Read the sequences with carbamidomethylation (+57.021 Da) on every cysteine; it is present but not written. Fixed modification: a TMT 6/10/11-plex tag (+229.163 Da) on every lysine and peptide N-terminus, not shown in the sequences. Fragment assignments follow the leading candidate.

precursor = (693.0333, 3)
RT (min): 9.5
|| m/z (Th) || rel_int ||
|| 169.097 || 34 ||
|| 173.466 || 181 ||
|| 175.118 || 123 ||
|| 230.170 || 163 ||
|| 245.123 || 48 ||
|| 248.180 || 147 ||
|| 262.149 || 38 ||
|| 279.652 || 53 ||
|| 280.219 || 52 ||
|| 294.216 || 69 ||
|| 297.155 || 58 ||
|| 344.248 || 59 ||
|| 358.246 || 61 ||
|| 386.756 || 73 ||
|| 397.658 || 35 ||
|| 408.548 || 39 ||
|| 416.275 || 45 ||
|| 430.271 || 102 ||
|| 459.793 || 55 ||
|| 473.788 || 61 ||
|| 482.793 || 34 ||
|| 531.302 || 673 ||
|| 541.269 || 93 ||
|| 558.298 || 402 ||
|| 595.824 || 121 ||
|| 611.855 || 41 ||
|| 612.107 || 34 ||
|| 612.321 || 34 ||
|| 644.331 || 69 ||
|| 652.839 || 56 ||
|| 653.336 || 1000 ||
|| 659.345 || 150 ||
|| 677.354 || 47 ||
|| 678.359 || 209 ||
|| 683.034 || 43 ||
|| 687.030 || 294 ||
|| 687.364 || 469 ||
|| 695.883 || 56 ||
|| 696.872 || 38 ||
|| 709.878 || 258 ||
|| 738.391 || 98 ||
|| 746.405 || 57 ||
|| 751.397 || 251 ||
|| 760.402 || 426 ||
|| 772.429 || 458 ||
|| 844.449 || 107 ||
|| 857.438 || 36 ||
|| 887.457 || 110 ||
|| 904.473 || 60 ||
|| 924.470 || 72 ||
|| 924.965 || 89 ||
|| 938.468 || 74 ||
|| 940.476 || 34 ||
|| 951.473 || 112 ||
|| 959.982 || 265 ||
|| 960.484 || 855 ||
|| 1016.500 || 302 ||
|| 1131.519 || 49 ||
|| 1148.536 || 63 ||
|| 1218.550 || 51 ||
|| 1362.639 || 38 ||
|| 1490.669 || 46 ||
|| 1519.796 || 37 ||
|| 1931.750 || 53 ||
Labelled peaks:
653.336 b8++
531.302 b6++
687.364 parent-NH3+++
772.429 y7
760.402 b10++
558.298 y5
1016.500 y9
687.030 parent-H2O+++
709.878 b9++
751.397 b10-H2O++
230.170 intact tag
659.345 y6
175.118 y1
595.824 b7++
887.457 y8
844.449 b12++
430.271 b4++
541.269 y5-NH3
386.756 b3++
644.331 b8-H2O++
294.216 b1++
358.246 b2++
473.788 b5++
297.155 int(PAQ)
279.652 y5++
1218.550 y11
1131.519 y10
245.123 y2-NH3
1490.669 y14
262.149 y2
1519.796 b10
169.097 int(PA)
Suggested sequence: KQGSSDEDLTPAQSR
Match confidence: 99%
Modifications: only the fixed ones
Molecular formula: C80[13C]8H147N23[15N]2O32
Error: -3.5 ppm
Explained intensity: 67%
Bonds covered: 13 of 14
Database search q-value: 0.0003
From protein: BZIP domain-containing protein (CTHT_0012120, G0S127)
Residues: 145-159
Organism: Chaetomium thermophilum
Measured neutral mass: 2076.078 Da
Residues the ladder does not order: P11-A12

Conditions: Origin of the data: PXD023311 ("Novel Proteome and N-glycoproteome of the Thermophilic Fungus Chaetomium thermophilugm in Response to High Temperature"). The analysed material came from Thermochaetoides thermophila. Experimental condition: strain: CGMCC 3.17990; material: mycelium; medium: CCM medium; time: 3 days growth; temperature: 30, 50 and 55 °C mixed in one TMT set; fraction: 8. Digest: trypsin. Tandem mass spectra were obtained on Q Exactive Plus by means of HCD fragmentation.